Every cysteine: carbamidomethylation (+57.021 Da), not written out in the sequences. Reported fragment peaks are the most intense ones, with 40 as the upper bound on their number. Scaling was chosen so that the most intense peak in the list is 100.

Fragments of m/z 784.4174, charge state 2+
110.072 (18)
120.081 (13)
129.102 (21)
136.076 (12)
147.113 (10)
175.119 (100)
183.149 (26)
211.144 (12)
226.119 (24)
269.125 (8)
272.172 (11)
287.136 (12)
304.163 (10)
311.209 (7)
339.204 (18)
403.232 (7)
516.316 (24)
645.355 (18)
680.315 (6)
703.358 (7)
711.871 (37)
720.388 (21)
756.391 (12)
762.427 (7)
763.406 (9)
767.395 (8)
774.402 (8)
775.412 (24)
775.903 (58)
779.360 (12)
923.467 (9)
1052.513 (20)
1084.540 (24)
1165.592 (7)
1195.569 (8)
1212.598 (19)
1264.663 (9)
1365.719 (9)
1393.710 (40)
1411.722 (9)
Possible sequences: {"GAPIQGNREELVER": "99%"}
Modified residues: none
Molecular formula: C65H110N22O23
Theoretical neutral mass: 1566.8114 Da
Backbone bonds with an ion: 9 of 13
Organism: Homo sapiens
Observed mass: 1566.820 Da
Order not shown by the fragments: G1-A2, Q5-R8
Peak labels:
110.072 (18) unassigned
120.081 (13) unassigned
129.102 (21) unassigned
136.076 (12) unassigned
147.113 (10) unassigned
175.119 (100) y1
183.149 (26) internal PI-CO
211.144 (12) internal PI
226.119 (24) b3
269.125 (8) unassigned
272.172 (11) unassigned
287.136 (12) y2-NH3
304.163 (10) y2
311.209 (7) a4
339.204 (18) b4
403.232 (7) y3
516.316 (24) y4
645.355 (18) y5
680.315 (6) unassigned
703.358 (7) unassigned
711.871 (37) y12-NH3 2+
720.388 (21) y12 2+
756.391 (12) y6-H2O
762.427 (7) unassigned
763.406 (9) unassigned
767.395 (8) unassigned
774.402 (8) y6
775.412 (24) parent-H2O 2+
775.903 (58) parent-NH3 2+
779.360 (12) unassigned
923.467 (9) b9
1052.513 (20) b10
1084.540 (24) y9-NH3
1165.592 (7) b11
1195.569 (8) unassigned
1212.598 (19) y10-NH3
1264.663 (9) b12
1365.719 (9) a13
1393.710 (40) b13
1411.722 (9) unassigned

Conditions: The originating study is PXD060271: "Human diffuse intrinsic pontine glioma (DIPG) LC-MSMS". The sample is from Homo sapiens. The digest was prepared with trypsin. Fragment spectra were generated by HCD and measured on Q Exactive HF.